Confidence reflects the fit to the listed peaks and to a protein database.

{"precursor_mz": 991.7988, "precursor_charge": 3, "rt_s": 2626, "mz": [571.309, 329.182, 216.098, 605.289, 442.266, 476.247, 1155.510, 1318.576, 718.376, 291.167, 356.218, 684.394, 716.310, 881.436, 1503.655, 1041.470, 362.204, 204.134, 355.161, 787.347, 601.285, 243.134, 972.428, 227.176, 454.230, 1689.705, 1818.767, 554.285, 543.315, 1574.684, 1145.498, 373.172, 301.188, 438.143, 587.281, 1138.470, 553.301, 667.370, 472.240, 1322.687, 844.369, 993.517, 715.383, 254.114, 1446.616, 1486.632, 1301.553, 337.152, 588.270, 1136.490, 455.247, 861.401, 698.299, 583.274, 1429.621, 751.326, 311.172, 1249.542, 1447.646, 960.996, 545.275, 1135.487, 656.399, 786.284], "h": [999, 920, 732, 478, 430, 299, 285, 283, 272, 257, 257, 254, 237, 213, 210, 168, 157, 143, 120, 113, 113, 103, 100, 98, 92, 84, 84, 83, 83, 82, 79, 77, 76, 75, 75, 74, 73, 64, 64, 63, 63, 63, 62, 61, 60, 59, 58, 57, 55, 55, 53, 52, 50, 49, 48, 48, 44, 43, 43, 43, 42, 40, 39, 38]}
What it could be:
* (cam)-SAILEIPSSTVEDAGQYNC(cam)YIENASGK | 70%
* none of these | 30%
Marked peaks: 204.13 (y2); 216.10 (b2); 227.18 (internal IL); 243.13 (internal LE); 291.17 (y3); 301.19 (a3); 311.17 (b3-H2O); 329.18 (b3); 356.22 (internal ILE); 362.20 (y4); 373.17 (internal PSST); 438.14 (internal YNC(cam)); 442.27 (b4); 472.24 (internal PSSTV); 476.25 (y5); 543.32 (a5); 553.30 (b5-H2O); 571.31 (b5); 587.28 (y6-H2O); 601.29 (internal PSSTVE); 605.29 (y6); 656.40 (a6); 684.39 (b6); 718.38 (y7); 881.44 (y8); 1041.47 (y9); 1136.49 (y21-H2O²⁺); 1145.50 (y21²⁺); 1155.51 (y10); 1301.55 (y11-NH3); 1318.58 (y11); 1486.63 (y13-NH3); 1503.66 (y13); 1574.68 (y14); 1689.71 (y15); 1818.77 (y16)

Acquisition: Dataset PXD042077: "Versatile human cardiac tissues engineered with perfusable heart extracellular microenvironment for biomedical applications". Species sampled: Sus scrofa domesticus. Recorded for this sample: material: decellularized heart extracellular matrix hydrogel. The protease here was trypsin. The peptide ions were fragmented by HCD; the mass spectrometer was Q Exactive HF.